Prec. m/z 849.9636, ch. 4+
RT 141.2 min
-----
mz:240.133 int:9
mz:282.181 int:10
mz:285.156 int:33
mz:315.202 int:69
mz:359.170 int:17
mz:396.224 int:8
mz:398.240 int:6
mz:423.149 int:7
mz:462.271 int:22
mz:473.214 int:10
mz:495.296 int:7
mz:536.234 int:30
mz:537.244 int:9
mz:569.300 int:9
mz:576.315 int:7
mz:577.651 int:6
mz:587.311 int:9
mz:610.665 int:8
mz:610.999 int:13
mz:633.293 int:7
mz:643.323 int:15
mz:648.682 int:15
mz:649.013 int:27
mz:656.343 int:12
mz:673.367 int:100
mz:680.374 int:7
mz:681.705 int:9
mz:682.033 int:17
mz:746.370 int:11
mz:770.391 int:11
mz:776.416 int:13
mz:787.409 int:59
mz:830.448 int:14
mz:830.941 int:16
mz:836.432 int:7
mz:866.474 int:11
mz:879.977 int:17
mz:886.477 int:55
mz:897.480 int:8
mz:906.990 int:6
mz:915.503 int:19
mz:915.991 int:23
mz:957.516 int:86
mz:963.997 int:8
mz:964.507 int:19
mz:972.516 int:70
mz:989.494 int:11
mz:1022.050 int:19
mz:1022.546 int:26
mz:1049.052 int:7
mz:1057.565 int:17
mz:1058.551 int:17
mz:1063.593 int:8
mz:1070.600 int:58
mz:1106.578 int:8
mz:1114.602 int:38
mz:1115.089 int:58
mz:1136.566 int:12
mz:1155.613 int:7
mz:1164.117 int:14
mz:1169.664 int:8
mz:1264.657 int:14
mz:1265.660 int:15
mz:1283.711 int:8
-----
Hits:
  (+57.02)-LSYDPIKDFKPIANVANVANVIAVNPNFPAK (low, 55%)
  LSYD(+57.02)PIKDFKPIANVANVANVIAVNPNFPAK (very low, 5%)
Localization is not certain.
Observed mass: 3395.825 Da
What each peak is, taking the likeliest candidate:
-----
mz:240.133 int:9 <b2-H2O>
mz:282.181 int:10 <int PIA>
mz:285.156 int:33 <int ANV>
mz:315.202 int:69 <y3>
mz:359.170 int:17 <int PNF>
mz:396.224 int:8 <int PIAN>
mz:398.240 int:6 <int IANV>
mz:423.149 int:7 <unassigned>
mz:462.271 int:22 <y4>
mz:473.214 int:10 <int NPNF>
mz:495.296 int:7 <int PIANV>
mz:536.234 int:30 <b4>
mz:537.244 int:9 <unassigned>
mz:569.300 int:9 <unassigned>
mz:576.315 int:7 <y5>
mz:577.651 int:6 <unassigned>
mz:587.311 int:9 <unassigned>
mz:610.665 int:8 <b16(3+)>
mz:610.999 int:13 <b16(3+) iso1>
mz:633.293 int:7 <b5>
mz:643.323 int:15 <unassigned>
mz:648.682 int:15 <b17(3+)>
mz:649.013 int:27 <b17(3+) iso1>
mz:656.343 int:12 <y6-NH3>
mz:673.367 int:100 <y6>
mz:680.374 int:7 <unassigned>
mz:681.705 int:9 <b18(3+)>
mz:682.033 int:17 <b18(3+) iso1>
mz:746.370 int:11 <b6>
mz:770.391 int:11 <y7-NH3>
mz:776.416 int:13 <b21(3+)>
mz:787.409 int:59 <y7>
mz:830.448 int:14 <b14(2+)>
mz:830.941 int:16 <unassigned>
mz:836.432 int:7 <unassigned>
mz:866.474 int:11 <unassigned>
mz:879.977 int:17 <b15(2+)>
mz:886.477 int:55 <y8>
mz:897.480 int:8 <unassigned>
mz:906.990 int:6 <b16-NH3(2+)>
mz:915.503 int:19 <b16(2+)>
mz:915.991 int:23 <unassigned>
mz:957.516 int:86 <y9>
mz:963.997 int:8 <b17-NH3(2+)>
mz:964.507 int:19 <unassigned>
mz:972.516 int:70 <b17(2+)>
mz:989.494 int:11 <b8>
mz:1022.050 int:19 <b18(2+)>
mz:1022.546 int:26 <b18(2+) iso1>
mz:1049.052 int:7 <b19-NH3(2+)>
mz:1057.565 int:17 <b19(2+)>
mz:1058.551 int:17 <unassigned>
mz:1063.593 int:8 <unassigned>
mz:1070.600 int:58 <y10>
mz:1106.578 int:8 <unassigned>
mz:1114.602 int:38 <b20(2+)>
mz:1115.089 int:58 <unassigned>
mz:1136.566 int:12 <b9>
mz:1155.613 int:7 <b21-NH3(2+)>
mz:1164.117 int:14 <b21(2+)>
mz:1169.664 int:8 <y11>
mz:1264.657 int:14 <b10>
mz:1265.660 int:15 <b10 iso1>
mz:1283.711 int:8 <y12>
-----

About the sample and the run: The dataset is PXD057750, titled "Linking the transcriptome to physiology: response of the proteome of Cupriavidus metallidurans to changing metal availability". Sample organism: Cupriavidus metallidurans CH34. Recorded for this sample: medium: Tris-buffered mineral salt medium with sodium gluconate. The protein sample was treated with trypsin for digestion. Recorded with HCD fragmentation (instrument: Orbitrap Exploris 480).